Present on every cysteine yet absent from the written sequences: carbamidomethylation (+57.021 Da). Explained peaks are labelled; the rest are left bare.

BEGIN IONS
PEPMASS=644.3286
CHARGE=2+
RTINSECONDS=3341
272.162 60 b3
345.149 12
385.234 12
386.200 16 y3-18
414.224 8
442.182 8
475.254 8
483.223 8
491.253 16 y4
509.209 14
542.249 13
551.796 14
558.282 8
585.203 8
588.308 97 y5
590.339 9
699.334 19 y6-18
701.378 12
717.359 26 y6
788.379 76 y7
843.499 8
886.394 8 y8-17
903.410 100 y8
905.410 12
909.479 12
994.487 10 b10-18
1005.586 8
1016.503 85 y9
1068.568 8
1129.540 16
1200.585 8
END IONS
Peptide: SALLDAEPSQEK
Confidence: fairly high
Modified residues: none
Formula: C54H90N14O22
Calculated monoisotopic mass: 1286.6354 Da
Precursor error: +5.6 ppm
Intensity explained: 71%
Bonds covered: 6 of 11
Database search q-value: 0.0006
Measured neutral mass: 1286.643 Da
Order not shown by the fragments: S1-L3, S9-K12

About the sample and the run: The origin of the sample is Xenopus laevis. Sample conditions: material: chromatin immunoprecipitate from sperm nuclei replicated in egg extract; extract: formaldehyde cross-linked chromatin immunoprecipitation, in-gel tryptic digest. Proteins were cut into peptides with trypsin. Tandem mass spectra were obtained on TripleTOF 4600.